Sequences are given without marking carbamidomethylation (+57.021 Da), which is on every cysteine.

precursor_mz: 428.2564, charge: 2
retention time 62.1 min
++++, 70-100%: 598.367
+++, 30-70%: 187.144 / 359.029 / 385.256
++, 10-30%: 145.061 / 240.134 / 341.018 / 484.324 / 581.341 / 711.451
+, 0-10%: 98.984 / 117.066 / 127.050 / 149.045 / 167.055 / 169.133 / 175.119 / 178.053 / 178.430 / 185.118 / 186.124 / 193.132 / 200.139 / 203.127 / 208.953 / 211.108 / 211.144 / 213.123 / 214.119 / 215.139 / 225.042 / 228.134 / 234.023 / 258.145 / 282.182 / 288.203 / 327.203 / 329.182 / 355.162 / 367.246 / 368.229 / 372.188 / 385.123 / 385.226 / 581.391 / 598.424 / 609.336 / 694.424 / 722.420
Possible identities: {"[Carbamyl]-TINVPLR": "good"}
Elemental formula: C37H66N12O11
Error: +1.0 ppm
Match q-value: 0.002
Precursor neutral mass: 854.498 Da
Stretches of unproven order: none
Peak assignments: 117.07 is a1, 145.06 is b1, 175.12 is y1, 186.12 is int(NV-CO), 200.14 is int(IN-CO), 211.14 is int(PL), 214.12 is int(NV), 228.13 is int(IN), 240.13 is b2-H2O, 258.15 is b2, 288.20 is y2, 327.20 is int(INV), 355.16 is b3-NH3, 367.25 is y3-H2O, 368.23 is y3-NH3, 372.19 is b3, 385.26 is y3, 484.32 is y4, 581.34 is y5-NH3, 598.37 is y5, 694.42 is y6-NH3, 711.45 is y6

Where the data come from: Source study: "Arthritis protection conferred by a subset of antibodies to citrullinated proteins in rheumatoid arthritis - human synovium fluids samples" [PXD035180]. The material is from Homo sapiens. Experimental condition: material: synovial fluid, immunoprecipitated; clinical group: rheumatoid arthritis. Proteolysis was carried out with trypsin. The spectra come from Orbitrap Fusion Lumos, and fragmentation was by HCD.